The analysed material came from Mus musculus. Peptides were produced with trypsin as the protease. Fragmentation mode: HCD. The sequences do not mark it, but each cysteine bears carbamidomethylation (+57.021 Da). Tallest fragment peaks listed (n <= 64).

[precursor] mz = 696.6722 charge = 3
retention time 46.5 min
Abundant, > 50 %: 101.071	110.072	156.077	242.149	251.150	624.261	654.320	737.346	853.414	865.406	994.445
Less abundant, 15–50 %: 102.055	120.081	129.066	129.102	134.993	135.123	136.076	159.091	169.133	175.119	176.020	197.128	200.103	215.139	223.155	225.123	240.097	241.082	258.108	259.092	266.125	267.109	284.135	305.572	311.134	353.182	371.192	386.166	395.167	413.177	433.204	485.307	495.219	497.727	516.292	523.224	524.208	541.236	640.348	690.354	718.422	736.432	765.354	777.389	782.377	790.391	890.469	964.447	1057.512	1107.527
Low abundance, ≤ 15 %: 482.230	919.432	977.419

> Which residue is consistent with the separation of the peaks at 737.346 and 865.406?
The difference is 128.060, which corresponds to glutamine (Q), residue mass 128.059.

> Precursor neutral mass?
M = (m/z − 1.00728) × 3 = 2086.995 Da.

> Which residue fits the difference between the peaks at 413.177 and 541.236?
Subtraction gives 128.059, which matches the residue mass of glutamine (Q) (128.059).

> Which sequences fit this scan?
LHDEEIQELQAQIQEQH (0.99)

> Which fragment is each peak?
ion	m/z
b8	994.445
b5	624.261
b6	737.346
imm Q	101.071
y1	156.077
y7	853.414
b2	251.150
imm H	110.072
int(IQ)	242.149
y5	654.320
b7	865.406
int(QE)	258.108
y4-NH3	524.208
imm E	102.055
y3	413.177
y2-NH3	267.109
y4	541.236
y3-H2O	395.167
b8(2+)	497.727
y8-NH3	964.447
int(EIQ)	371.192
int(EE-H2O)	241.082
int(QA)	200.103
y6-NH3	765.354
b9	1107.527
y2	284.135
a2	223.155
y4-H2O	523.224
y2-H2O	266.125
int(EIQ-H2O)	353.182
b7(2+)	433.204
y6	782.377
b4	495.219
int(EE)	259.092
int(QEQ)	386.166
int(QE-H2O)	240.097
y15(2+)	919.432
b8-NH3	977.419
y8-H2O(2+)	482.230

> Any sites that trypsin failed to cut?
None.